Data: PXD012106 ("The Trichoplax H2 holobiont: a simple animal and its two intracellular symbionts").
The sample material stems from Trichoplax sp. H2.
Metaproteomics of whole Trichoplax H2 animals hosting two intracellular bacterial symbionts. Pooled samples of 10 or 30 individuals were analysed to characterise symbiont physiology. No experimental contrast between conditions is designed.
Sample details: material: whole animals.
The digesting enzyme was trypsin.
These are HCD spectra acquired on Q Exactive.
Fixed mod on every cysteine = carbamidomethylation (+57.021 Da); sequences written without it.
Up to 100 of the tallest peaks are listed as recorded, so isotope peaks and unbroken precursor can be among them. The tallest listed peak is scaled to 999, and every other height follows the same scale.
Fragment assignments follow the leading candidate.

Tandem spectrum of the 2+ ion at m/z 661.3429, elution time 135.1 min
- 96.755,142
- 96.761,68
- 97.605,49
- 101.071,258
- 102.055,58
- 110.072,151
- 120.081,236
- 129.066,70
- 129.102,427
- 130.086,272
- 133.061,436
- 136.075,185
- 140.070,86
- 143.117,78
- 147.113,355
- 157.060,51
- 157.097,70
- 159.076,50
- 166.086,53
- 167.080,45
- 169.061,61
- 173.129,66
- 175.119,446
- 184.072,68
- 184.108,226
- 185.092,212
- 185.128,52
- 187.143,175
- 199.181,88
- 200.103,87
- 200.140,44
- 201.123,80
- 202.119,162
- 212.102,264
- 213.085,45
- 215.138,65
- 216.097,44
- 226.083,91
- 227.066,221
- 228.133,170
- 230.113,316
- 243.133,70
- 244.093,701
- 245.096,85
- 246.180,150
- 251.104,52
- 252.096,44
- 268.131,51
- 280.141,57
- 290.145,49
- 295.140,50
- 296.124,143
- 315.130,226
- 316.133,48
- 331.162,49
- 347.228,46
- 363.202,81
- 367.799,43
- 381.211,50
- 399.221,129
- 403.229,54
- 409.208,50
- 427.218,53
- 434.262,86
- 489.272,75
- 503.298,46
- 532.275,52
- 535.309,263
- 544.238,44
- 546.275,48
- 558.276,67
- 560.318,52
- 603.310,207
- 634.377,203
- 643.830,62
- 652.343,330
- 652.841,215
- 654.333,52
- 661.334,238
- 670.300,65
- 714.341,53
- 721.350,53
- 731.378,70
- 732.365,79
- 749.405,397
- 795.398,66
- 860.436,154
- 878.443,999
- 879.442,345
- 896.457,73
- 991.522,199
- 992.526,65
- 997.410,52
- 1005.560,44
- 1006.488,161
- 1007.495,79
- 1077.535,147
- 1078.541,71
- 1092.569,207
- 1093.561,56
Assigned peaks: 147.113 is y1; 246.180 is y2; 347.228 is y3; 434.262 is y4; 535.309 is y5; 634.377 is y6; 749.405 is y7; 878.443 is y8; 991.522 is y9; 1092.569 is y10; 230.113 is b2; 331.162 is b3; 129.102 is y1-H2O; 130.086 is y1-NH3; 732.365 is y7-NH3; 860.436 is y8-H2O; 212.102 is b2-H2O; 213.085 is b2-NH3; 427.218 is b4-NH3; 670.300 is b6-H2O; 101.071 is a1; 202.119 is a2; 652.343 is prec-H2O 2+; 102.055 is imm. E; 652.841 is prec-H2O 2+ 13C; 879.442 is y8 13C; 992.526 is y9 13C
Top candidate: QTTLEDVTSTVK
Confidence in the match: confident
Elemental formula: C55H96N14O23 | Monoisotopic mass: 1320.6773 Da | Mass error: -4.6 ppm | Intensity explained: 44% | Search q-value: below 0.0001 | Observed mass: 1320.671 Da
Likely co-fragmented peptide: DQAQFQAELDR (2+, m/z 660.81): 175.119 is y1; 244.093 is b2; 290.145 is y2; 315.130 is b3; 403.229 is y3; 532.275 is y4; 603.310 is y5; 1006.488 is y8; 1077.535 is y9